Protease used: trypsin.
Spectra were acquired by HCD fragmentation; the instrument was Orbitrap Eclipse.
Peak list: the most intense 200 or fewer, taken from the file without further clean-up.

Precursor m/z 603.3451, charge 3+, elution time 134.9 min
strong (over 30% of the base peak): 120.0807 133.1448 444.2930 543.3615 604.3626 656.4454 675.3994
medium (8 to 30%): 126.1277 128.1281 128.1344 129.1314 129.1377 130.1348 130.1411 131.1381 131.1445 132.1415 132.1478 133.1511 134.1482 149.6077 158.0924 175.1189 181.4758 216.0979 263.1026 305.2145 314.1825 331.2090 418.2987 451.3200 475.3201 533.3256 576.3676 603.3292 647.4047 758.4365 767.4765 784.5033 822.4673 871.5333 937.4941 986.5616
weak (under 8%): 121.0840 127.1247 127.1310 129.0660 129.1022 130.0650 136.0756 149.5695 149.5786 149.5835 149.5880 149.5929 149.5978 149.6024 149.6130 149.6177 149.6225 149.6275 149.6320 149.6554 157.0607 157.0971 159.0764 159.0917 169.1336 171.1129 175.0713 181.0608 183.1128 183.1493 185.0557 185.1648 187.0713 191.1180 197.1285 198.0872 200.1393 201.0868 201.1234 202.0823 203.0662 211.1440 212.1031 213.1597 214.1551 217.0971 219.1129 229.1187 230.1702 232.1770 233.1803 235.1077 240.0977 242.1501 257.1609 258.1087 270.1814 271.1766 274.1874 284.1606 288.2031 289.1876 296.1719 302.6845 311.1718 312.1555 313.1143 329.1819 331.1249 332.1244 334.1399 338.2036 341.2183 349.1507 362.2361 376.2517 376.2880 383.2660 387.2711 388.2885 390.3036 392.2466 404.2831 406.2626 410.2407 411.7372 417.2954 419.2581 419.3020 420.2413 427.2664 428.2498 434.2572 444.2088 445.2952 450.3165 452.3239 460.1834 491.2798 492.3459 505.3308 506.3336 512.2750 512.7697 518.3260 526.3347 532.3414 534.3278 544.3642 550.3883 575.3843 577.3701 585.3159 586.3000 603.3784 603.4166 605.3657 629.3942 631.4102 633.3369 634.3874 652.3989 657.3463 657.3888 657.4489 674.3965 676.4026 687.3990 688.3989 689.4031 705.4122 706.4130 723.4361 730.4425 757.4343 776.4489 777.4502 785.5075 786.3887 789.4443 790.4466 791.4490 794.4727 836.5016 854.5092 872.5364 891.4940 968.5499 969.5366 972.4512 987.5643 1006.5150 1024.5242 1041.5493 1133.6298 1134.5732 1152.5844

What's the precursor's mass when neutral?
Neutral mass = 3 × (m/z − 1.00728) = 1807.013 Da.

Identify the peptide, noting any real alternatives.
* (tmtpro)-LGEAFDSQLVIGVR, 0.99

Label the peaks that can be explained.
675.40 = b4; 120.08 = imm(F); 543.36 = y5; 656.45 = y6; 444.29 = y4; 133.14 = reporter ion; 418.30 = b1; 175.12 = y1; 871.53 = y8; 331.21 = y3; 986.56 = y9; 263.10 = internal FD; 475.32 = b2; 131.14 = reporter ion; 132.15 = reporter ion; 937.49 = b6; 576.37 = a3; 822.47 = b5; 134.15 = reporter ion; 305.21 = cleaved tag; 131.14 = reporter ion; 132.14 = reporter ion; 128.13 = reporter ion; 784.50 = y7; 130.14 = reporter ion; 216.10 = internal SQ; 133.15 = reporter ion; 129.14 = reporter ion; 647.40 = a4; 767.48 = y7-NH3; 158.09 = y1-NH3; 126.13 = reporter ion; 314.18 = y3-NH3; 129.13 = reporter ion; 130.13 = reporter ion; 128.13 = reporter ion; 427.27 = y4-NH3; 390.30 = a1; 127.12 = reporter ion; 676.40 = b4 iso1; 127.13 = reporter ion; 185.16 = internal LV-CO; 191.12 = internal AF-CO; 313.11 = internal DSQ-H2O; 1152.58 = b8; 203.07 = internal DS; 657.39 = b4-H2O; 794.47 = a5; 657.45 = y6 iso1; 213.16 = internal LV; 334.14 = internal AFD; 257.16 = y2-NH3; 274.19 = y2; 1006.52 = b7-H2O; 329.18 = internal SQL; 544.36 = y5 iso1; 129.10 = internal GV-CO; 1024.52 = b7; 969.54 = y9-NH3; 444.21 = internal DSQL; 270.18 = internal VIG; 219.11 = internal AF; 1133.63 = y10; 1134.57 = b8-H2O; 187.07 = internal GE; 577.37 = a3 iso1; 987.56 = y9 iso1; 331.12 = internal DSQ; 175.07 = internal DS-CO; 157.10 = internal GV; 872.54 = y8 iso1; 854.51 = y8-NH3; 185.06 = internal DS-H2O; 235.11 = internal FD-CO; 968.55 = y9-H2O; 242.15 = internal QL; 121.08 = imm(F) iso1; 526.33 = y5-NH3; 214.16 = internal QL-CO; 445.30 = y4 iso1; 419.30 = b1 iso1; 258.11 = internal GEA; 428.25 = internal SQLV; 198.09 = internal SQ-H2O; 311.17 = internal SQL-H2O; 171.11 = internal IG; 341.22 = internal QLV; 383.27 = internal LVIG; 159.08 = internal GE-CO; 240.10 = internal GEA-H2O; 201.09 = internal EA; 785.51 = y7 iso1

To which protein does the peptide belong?
Cullin-5 (CUL5, Q93034, Homo sapiens), residues 168 to 181 (shared; other genes: 1).

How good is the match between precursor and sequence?
The calculated m/z equals 603.3461; accordingly, the error equals -1.6 ppm.